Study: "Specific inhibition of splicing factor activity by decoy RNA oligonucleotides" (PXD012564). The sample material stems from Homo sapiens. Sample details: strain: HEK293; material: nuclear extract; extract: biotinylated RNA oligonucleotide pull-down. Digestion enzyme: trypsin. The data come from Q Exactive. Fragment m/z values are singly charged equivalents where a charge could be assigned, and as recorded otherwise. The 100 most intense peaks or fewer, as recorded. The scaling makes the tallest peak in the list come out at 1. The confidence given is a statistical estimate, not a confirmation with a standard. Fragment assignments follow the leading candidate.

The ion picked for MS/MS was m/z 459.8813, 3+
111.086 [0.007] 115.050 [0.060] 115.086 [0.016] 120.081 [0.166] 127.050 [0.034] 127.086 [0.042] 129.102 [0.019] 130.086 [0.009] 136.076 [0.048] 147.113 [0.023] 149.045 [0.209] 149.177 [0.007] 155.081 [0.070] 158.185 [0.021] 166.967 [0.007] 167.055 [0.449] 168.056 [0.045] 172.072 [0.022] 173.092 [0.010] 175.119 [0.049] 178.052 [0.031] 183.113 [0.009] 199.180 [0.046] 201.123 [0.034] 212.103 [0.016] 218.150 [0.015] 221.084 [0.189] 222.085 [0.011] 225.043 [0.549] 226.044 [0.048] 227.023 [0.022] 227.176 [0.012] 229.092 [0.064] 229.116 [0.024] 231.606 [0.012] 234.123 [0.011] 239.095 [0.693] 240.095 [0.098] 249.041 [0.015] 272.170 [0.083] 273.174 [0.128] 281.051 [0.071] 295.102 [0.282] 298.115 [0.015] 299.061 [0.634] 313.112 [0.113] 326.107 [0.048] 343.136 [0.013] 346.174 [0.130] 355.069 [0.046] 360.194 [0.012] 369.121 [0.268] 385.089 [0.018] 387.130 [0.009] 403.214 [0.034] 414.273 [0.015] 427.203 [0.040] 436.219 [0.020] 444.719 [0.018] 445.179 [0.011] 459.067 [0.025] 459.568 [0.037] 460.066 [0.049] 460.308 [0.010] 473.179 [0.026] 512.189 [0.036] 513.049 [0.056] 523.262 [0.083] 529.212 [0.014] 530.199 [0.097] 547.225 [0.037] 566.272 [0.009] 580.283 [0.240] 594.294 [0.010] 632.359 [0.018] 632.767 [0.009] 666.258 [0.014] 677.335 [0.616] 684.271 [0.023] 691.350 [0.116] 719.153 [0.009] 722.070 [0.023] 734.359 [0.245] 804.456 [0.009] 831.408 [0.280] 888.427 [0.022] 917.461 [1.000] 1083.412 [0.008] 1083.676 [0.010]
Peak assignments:
ion	m/z
y1+	175.119
y4+	523.262
y5+	580.283
y6+	677.335
y7+	734.359
y8+	831.408
y9+	888.427
y9++	444.719
b2+	115.050
b3+	172.072
b4+	229.092
b5+	343.136
b7+	547.225
y11-H2O++	566.272
b5-NH3+	326.107
b6-NH3+	473.179
b7-H2O+	529.212
b7-NH3+	530.199
b9-NH3+	684.271
internal-GPG	212.103
immonium F	120.081
Call: GGGGNFGPGPGSNFR, probability 99%
Formula: C59H84N20O19
Mass error: -0.1 ppm
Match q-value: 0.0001
From protein: Heterogeneous nuclear ribonucleoproteins A2/B1 (HNRNPA2B1, P22626)
Species: Homo sapiens